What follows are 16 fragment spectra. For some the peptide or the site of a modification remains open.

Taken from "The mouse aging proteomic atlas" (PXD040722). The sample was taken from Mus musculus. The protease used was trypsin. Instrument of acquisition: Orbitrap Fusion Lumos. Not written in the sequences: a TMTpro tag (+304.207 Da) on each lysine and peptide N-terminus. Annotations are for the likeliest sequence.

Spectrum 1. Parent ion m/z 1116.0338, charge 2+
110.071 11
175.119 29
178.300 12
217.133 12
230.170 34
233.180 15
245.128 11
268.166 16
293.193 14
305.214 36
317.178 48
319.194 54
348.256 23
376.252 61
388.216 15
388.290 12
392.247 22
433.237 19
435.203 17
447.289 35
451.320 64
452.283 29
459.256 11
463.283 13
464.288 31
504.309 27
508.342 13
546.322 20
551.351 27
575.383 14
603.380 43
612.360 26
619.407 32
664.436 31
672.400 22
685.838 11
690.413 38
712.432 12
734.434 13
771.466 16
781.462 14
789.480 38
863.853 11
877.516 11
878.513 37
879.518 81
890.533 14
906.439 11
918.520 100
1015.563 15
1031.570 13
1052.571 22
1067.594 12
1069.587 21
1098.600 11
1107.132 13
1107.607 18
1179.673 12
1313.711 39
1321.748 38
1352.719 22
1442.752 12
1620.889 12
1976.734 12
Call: no reliable match

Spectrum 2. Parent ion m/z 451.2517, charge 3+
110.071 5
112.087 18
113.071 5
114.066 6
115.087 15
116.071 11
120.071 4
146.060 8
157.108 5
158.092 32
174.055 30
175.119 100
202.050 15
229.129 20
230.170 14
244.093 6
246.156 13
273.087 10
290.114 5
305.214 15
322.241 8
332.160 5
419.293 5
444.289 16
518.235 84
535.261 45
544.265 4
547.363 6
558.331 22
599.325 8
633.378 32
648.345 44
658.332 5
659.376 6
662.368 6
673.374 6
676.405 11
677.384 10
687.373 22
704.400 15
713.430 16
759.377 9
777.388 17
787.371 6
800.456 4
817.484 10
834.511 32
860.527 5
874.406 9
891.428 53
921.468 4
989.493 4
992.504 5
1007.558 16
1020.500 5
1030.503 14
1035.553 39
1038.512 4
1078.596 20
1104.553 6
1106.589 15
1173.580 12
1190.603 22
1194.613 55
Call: not identified

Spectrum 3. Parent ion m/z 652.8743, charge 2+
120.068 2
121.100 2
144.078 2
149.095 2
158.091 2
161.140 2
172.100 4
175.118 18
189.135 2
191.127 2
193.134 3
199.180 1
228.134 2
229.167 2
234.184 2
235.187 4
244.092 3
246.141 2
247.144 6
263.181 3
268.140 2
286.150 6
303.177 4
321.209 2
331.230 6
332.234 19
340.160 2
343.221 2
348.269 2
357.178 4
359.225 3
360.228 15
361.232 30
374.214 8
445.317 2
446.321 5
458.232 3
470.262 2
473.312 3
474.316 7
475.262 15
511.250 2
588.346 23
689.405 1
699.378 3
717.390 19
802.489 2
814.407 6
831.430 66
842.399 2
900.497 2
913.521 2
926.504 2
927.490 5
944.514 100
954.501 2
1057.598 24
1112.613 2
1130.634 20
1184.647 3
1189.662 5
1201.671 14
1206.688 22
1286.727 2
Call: unknown

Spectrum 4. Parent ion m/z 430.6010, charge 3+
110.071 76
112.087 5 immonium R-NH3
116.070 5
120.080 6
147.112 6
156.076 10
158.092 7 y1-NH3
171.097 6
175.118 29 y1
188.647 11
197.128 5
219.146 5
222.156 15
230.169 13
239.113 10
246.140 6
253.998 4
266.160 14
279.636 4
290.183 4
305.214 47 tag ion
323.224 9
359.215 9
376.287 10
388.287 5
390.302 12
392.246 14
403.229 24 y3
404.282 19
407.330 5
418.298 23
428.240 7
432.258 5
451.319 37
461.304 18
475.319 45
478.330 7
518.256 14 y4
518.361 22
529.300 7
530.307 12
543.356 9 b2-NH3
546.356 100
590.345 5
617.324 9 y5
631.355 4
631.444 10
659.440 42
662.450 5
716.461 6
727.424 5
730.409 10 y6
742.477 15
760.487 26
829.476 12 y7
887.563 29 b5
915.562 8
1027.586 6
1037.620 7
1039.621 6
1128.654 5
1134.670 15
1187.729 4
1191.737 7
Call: RVLVDVER, probability 0.95
Elemental formula: C50[13C]7H101N15[15N]2O16
Organism: Mus musculus

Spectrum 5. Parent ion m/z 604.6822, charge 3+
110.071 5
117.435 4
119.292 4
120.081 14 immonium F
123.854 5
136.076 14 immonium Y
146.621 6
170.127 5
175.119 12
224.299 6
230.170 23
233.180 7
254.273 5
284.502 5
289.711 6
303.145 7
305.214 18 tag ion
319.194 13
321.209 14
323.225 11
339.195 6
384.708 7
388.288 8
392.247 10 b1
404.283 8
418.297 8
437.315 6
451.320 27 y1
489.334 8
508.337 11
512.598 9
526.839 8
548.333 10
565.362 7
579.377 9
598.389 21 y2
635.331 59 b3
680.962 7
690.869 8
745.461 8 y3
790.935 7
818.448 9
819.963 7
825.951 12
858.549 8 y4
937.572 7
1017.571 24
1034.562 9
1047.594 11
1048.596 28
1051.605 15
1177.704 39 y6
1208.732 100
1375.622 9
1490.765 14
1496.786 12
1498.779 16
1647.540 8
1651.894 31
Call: SQDYRLFFK, probability 0.90
Elemental formula: C73[13C]14H132N16[15N]4O21
Organism: Mus musculus

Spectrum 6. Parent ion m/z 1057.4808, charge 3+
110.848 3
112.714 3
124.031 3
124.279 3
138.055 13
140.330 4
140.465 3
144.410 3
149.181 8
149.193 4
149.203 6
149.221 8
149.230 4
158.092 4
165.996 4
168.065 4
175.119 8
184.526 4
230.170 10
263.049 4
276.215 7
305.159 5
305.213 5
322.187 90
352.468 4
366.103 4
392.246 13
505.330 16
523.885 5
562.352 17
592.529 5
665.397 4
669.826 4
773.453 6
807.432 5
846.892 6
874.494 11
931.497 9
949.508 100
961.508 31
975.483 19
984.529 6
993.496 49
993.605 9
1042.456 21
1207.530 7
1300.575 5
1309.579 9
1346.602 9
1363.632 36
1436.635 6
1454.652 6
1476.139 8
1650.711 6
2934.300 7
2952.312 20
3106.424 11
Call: unidentified

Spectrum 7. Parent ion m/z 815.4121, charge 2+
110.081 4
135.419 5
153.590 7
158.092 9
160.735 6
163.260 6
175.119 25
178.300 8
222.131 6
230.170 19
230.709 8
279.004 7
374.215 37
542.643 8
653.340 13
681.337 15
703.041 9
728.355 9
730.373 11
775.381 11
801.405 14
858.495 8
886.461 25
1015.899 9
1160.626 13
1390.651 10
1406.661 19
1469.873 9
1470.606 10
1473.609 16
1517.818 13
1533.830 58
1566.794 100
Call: no reliable match

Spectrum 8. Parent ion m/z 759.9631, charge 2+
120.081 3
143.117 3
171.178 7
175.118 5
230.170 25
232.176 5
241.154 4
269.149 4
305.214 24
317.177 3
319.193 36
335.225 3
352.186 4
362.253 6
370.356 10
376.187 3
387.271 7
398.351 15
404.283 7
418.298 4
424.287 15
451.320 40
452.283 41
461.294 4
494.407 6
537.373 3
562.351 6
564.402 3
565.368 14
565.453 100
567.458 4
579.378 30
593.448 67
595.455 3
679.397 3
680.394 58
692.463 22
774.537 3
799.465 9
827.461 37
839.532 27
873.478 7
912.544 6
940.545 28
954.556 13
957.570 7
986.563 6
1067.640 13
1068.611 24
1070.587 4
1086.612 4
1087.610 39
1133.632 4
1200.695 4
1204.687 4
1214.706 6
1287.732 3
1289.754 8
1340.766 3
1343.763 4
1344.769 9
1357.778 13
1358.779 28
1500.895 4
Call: no confident match

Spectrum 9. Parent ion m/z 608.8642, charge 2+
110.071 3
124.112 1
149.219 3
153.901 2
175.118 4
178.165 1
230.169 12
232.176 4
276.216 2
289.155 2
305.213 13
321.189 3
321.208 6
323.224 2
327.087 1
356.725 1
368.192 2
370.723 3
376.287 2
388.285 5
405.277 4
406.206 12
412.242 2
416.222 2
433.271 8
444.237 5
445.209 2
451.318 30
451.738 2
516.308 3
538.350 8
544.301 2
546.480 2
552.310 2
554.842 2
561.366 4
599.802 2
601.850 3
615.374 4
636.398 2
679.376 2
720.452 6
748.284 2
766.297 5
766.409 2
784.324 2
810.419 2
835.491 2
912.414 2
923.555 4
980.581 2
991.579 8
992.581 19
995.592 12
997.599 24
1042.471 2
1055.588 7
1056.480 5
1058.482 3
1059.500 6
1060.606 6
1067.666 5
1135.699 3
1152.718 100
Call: unknown

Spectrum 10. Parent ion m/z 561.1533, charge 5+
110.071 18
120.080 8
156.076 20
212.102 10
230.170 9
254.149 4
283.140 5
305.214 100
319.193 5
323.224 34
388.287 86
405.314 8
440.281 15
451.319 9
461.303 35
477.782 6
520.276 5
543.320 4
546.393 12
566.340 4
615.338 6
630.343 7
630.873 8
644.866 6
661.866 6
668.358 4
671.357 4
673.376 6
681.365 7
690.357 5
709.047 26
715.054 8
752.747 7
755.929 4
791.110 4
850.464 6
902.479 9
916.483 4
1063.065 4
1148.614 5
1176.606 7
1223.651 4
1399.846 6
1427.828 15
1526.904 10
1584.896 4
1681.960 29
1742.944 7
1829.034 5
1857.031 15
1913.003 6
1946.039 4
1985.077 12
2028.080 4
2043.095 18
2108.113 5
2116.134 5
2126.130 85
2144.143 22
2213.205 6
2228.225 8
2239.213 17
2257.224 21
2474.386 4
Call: unidentified

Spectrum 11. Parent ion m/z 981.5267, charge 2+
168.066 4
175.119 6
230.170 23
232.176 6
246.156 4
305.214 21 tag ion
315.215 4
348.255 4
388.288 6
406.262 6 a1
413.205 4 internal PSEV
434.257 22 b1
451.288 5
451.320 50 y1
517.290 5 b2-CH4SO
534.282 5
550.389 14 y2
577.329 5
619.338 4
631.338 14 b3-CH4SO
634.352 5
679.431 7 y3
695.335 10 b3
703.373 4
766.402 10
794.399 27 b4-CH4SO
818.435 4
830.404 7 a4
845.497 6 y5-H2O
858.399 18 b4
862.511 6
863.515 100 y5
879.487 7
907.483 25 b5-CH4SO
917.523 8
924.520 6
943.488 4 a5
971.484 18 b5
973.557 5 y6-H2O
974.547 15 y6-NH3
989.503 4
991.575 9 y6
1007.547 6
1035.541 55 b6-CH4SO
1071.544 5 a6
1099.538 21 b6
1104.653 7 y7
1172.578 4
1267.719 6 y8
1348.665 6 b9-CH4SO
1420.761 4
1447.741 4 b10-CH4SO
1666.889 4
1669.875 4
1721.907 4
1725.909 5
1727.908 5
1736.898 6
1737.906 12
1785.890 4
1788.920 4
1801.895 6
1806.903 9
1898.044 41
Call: EM[Oxidation]NYLQPSEVK, probability 0.98
Elemental formula: C74[13C]14H142N16[15N]4O27S
Organism: Mus musculus

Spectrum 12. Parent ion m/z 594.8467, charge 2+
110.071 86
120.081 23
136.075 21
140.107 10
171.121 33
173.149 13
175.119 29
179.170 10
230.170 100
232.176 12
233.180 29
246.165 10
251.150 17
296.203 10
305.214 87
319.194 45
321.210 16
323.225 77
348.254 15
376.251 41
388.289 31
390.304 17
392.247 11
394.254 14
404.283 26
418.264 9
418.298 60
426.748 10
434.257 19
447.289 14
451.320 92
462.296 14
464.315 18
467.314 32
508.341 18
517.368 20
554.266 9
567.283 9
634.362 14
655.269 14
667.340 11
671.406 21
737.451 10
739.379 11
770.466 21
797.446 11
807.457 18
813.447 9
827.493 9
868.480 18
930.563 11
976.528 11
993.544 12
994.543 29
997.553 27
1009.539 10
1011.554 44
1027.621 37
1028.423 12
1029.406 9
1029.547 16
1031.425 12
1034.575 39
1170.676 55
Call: no peptide assigned

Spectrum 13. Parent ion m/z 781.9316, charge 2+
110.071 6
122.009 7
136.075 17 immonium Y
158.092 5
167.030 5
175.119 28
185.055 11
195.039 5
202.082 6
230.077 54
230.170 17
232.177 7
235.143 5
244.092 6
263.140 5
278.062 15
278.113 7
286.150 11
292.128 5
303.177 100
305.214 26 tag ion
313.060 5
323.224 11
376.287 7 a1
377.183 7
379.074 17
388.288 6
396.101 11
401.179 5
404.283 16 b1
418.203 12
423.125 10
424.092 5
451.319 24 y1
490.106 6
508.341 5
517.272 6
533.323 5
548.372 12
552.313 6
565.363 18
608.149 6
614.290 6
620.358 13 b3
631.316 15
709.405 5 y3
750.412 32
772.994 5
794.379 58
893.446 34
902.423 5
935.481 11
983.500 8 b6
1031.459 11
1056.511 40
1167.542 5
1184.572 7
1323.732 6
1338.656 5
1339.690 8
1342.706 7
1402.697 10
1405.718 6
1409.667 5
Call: VTDYAEEK, probability 0.45

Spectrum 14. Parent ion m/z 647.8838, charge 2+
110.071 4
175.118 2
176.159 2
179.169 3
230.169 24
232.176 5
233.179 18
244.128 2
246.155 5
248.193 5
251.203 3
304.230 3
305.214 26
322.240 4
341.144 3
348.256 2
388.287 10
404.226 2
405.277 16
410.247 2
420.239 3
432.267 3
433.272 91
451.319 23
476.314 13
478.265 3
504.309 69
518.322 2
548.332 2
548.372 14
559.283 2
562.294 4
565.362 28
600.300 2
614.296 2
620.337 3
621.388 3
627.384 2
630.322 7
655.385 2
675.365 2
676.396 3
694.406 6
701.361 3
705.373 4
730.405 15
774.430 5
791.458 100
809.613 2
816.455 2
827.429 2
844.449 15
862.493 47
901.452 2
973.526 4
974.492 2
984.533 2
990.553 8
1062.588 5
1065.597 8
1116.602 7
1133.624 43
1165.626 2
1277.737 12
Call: no peptide assigned

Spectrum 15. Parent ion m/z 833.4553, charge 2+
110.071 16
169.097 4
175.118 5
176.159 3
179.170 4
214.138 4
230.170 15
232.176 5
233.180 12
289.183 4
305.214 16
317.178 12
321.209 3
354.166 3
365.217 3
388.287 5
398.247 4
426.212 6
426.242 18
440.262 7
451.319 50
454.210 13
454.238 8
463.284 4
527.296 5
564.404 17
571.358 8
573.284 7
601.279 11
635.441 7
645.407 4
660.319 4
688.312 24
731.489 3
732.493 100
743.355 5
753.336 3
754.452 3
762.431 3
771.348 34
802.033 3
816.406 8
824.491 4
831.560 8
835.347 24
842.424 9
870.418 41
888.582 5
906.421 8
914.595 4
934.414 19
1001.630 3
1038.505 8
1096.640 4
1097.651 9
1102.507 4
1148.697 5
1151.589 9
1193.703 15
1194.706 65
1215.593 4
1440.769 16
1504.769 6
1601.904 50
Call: not identified

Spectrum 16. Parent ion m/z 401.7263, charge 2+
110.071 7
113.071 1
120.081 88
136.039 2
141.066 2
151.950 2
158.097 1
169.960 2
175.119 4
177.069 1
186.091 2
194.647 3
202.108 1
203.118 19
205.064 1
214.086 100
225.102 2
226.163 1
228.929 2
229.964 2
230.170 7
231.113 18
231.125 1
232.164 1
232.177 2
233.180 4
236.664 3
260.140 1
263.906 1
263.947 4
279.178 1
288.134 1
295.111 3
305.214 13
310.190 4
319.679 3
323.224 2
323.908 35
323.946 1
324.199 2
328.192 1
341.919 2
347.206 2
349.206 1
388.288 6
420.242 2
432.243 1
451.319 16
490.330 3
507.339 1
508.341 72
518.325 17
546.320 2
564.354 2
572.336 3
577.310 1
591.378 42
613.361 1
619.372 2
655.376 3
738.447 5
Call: unidentified